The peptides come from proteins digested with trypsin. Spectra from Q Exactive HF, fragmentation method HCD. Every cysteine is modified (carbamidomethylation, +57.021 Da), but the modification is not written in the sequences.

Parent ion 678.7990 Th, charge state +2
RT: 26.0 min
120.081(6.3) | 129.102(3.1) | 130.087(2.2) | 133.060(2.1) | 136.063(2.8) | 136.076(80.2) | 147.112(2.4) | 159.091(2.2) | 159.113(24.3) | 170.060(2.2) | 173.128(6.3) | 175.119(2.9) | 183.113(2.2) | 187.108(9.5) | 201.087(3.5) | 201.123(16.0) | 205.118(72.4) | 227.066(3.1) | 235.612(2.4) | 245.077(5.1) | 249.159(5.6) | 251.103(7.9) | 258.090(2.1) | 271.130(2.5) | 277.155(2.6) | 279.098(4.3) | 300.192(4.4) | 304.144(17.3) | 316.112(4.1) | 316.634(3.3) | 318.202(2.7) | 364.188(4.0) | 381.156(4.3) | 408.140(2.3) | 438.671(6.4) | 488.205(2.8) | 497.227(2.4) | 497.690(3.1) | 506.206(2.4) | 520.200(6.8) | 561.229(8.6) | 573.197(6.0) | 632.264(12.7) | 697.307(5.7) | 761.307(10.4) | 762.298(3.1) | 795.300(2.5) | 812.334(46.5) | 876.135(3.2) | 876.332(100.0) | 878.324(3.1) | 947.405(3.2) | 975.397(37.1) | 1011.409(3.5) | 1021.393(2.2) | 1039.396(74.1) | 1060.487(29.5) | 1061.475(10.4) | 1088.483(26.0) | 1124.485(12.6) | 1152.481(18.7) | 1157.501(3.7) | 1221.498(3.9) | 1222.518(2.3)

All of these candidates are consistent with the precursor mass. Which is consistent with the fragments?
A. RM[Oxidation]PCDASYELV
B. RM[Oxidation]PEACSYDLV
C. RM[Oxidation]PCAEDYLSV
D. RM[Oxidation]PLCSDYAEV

It's C: RM[Oxidation]PCAEDYLSV. b and y ions with a match: 2 for A, 5 for B, 13 for C and 1 for D.

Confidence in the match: almost certain, 99%
Assignments:
b7: 876.332
imm Y: 136.076
b8: 1039.396
y2: 205.118
b7-CH4SO: 812.334
b8-CH4SO: 975.397
b9-CH4SO: 1088.483
b9: 1152.481
b2: 304.144
int(LS): 201.123
b5: 632.264
a9: 1124.485
b6: 761.307
y2-H2O: 187.108
b4: 561.229
int(DY-CO): 251.103
b8 2+: 520.200
b7 2+: 438.671
int(LS-CO): 173.128
int(PCAED): 573.197
b6-CH4SO: 697.307
int(YL-CO): 249.159
int(ED): 245.077
y3-H2O: 300.192
int(DY): 279.098
b6 2+: 381.156
int(AED): 316.112
int(YLS): 364.188
b10-H2O: 1221.498
int(AE): 201.087
b5 2+: 316.634
int(ED-H2O): 227.066
y3: 318.202
int(YL): 277.155
b4-CH4SO: 497.227
int(EDY): 408.140
b8-H2O: 1021.393
int(LS-H2O): 183.113
int(PC): 258.090